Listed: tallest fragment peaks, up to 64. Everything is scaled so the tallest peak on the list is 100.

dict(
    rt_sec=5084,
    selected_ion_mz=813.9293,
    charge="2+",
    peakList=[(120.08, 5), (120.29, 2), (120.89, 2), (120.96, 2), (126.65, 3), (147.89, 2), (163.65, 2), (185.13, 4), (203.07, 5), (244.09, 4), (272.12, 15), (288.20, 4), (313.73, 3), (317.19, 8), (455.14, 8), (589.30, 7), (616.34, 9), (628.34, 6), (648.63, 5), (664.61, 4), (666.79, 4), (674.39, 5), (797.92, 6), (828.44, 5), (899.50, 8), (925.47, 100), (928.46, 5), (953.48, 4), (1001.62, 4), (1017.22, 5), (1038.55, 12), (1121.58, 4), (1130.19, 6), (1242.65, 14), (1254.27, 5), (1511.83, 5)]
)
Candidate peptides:
  AAELGFLPPDALDAAR	0.90
Mods: none | Chemical formula: C73H115N19O23 | Precursor error: +1.7 ppm | Share of listed intensity explained: 59% | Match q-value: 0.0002 | Species: Candidatus Thiodictyon | Measured neutral mass: 1625.844 Da | Order not fixed by the main ion series: A1-E3, G5-F6, P8-D10, A11-D13, A14-R16
Fragment annotation:
F immonium: 120.08
internal-AL: 185.13
b3: 272.12
y3: 317.19
b6: 589.30
y6: 616.34
y9: 925.47
y10: 1038.55
y12: 1242.65

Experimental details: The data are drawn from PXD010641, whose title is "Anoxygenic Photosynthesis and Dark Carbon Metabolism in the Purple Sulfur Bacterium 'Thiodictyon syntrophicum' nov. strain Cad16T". Taxonomy: Candidatus Thiodictyon syntrophicum str. Cad16. Sample conditions: strain: Cad16T; genome: GCA_002813775.1; material: cells from in situ dialysis bag culture; medium: autotrophic Pfennig's medium II; setting: Lake Cadagno chemocline, in situ. Enzymatic digestion was performed using trypsin. The measurements used Q Exactive as the mass spectrometer and HCD for fragmentation.